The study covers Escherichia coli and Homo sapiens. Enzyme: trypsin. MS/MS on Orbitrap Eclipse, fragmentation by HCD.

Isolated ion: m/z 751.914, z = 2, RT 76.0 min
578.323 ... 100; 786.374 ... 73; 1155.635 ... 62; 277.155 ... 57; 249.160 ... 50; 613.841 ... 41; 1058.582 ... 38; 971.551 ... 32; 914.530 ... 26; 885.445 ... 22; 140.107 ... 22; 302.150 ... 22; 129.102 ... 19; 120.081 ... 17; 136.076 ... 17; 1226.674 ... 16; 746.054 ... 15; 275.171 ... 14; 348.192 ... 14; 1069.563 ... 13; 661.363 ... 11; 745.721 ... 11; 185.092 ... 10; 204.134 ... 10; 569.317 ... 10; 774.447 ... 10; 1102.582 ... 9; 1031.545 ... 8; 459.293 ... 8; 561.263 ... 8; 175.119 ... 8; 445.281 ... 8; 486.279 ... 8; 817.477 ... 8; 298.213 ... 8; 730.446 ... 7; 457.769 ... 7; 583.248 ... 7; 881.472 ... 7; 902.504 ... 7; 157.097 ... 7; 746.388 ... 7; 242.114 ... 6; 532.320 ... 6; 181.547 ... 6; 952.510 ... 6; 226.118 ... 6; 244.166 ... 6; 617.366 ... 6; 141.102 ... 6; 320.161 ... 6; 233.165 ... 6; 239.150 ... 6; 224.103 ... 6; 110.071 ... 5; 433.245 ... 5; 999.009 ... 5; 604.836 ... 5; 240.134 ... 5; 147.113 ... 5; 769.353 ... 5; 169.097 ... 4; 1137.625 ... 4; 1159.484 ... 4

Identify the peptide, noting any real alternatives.
YLAPSGPSGTLK[Propionyl]AGK (90%)

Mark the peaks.
y1-H2O+ at 129.102, imm. Y at 136.076, internal AP-CO at 141.102, y1+ at 147.113, internal PS-CO at 157.097, internal AP at 169.097, internal PS at 185.092, y2+ at 204.134, internal PSG-H2O at 224.103, internal PSG at 242.114, a2+ at 249.160, y3+ at 275.171, b2+ at 277.155, internal LK[Propionyl] at 298.213, b3+ at 348.192, y9++ at 457.769, y4+ at 459.293, y10++ at 486.279, y12-H2O++ at 569.317, y12++ at 578.323, y13-H2O++ at 604.836, y13++ at 613.841, y7+ at 730.446, y8+ at 817.477, y9+ at 914.530, y10+ at 971.551, y11+ at 1058.582, y12-H2O+ at 1137.625, y12+ at 1155.635, y13+ at 1226.674